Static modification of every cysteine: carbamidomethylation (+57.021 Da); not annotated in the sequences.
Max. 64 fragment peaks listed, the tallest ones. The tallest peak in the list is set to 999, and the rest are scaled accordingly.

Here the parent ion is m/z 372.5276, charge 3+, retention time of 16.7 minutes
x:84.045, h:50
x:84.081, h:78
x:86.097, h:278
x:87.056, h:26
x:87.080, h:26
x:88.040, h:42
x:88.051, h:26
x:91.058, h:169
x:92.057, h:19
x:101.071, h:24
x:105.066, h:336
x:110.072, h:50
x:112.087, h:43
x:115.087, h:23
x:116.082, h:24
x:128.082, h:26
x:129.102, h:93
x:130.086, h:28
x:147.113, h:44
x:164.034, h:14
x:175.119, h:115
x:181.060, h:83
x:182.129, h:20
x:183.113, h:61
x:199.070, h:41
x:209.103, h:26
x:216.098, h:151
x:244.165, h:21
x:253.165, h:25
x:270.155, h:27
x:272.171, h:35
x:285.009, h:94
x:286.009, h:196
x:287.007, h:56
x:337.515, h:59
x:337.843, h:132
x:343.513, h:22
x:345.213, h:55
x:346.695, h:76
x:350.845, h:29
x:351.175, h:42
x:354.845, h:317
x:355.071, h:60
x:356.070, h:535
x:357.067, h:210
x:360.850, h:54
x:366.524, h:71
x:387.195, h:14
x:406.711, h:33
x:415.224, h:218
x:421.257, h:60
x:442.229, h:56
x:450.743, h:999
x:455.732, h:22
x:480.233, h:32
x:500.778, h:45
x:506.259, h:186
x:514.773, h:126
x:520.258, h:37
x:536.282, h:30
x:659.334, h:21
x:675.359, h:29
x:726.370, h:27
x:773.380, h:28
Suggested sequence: SQAHRDFVR - 99%
Modifications: none
Calculated monoisotopic mass: 1114.5632 Da
Precursor error: -2.0 ppm
Bonds covered: 7 of 8
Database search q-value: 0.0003
Protein's organism: Homo sapiens
Peak annotations: {"450.743": "y7^2+", "415.224": "y6^2+", "506.259": "y8-NH3^2+", "216.098": "b2", "514.773": "y8^2+", "175.119": "y1", "346.695": "y5^2+", "366.524": "precursor-H2O^3+", "421.257": "y3", "442.229": "y7-NH3^2+", "84.045": "immonium Q-NH3", "110.072": "immonium H", "112.087": "immonium R-NH3", "88.040": "immonium D", "199.070": "b2-NH3", "406.711": "y6-NH3^2+", "480.233": "internal-AHRD", "536.282": "y4", "675.359": "y5-NH3", "101.071": "immonium Q"}

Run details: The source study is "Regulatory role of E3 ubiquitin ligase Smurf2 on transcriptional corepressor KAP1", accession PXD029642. Sample organism: Homo sapiens. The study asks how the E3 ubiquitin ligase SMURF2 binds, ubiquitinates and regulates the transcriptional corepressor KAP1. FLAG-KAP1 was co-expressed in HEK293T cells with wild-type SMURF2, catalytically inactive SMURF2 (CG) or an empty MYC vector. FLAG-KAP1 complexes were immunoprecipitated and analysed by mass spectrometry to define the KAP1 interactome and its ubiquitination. Experimental condition: strain: HEK293T; material: cells; genotype: FLAG-KAP1 overexpression. The digest was prepared with trypsin. Instrument used: Q Exactive. Fragmentation used: HCD.